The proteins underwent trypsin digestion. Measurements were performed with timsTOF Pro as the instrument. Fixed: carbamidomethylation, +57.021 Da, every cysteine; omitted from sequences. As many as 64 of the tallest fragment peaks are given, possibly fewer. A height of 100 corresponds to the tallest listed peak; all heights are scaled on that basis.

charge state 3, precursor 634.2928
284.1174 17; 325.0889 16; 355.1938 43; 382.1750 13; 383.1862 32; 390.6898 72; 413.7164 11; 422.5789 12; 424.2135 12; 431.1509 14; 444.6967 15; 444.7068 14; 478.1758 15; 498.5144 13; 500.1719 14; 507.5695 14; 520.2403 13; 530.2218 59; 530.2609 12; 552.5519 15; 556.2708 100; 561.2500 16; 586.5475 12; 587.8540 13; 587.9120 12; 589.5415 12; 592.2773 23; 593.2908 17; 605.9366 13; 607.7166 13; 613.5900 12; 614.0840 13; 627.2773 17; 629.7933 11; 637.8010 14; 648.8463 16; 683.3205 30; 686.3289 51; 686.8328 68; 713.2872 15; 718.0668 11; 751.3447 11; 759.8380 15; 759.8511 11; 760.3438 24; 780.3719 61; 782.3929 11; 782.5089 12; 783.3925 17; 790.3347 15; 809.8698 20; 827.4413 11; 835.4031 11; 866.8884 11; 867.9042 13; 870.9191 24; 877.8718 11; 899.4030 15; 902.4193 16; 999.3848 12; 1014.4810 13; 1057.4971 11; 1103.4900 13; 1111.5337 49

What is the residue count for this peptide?
Residues: 17.

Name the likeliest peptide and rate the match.
1. PADVM[+15.9949]PYPPHPPCPPGR [confident, 99%]

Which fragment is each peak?
683.3205 = y6 | 780.3719 = y7 | 390.6898 = y7^2 | 1014.4810 = y9 | 1111.5337 = y10 | 556.2708 = y10^2 | 637.8010 = y11^2 | 686.3289 = y12^2 | 759.8511 = y13^2 | 866.8884 = y15^2 | 284.1174 = b3 | 383.1862 = b4 | 530.2218 = b5 | 627.2773 = b6 | 790.3347 = b7 | 561.2500 = b10^2 | 382.1750 = y7-NH3^2 | 1057.4971 = b10-CH4SO | 1103.4900 = b10-H2O | 355.1938 = a4 | 592.2773 = int(PYPPH) | 686.8328 = y12^2+i

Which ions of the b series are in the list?
b3, b4, b5, b6, b7 and b10.

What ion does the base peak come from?
m/z 556.2708 is labelled y10^2, which refers to the last 10 residues (PPHPPCPPGR), charge 2+.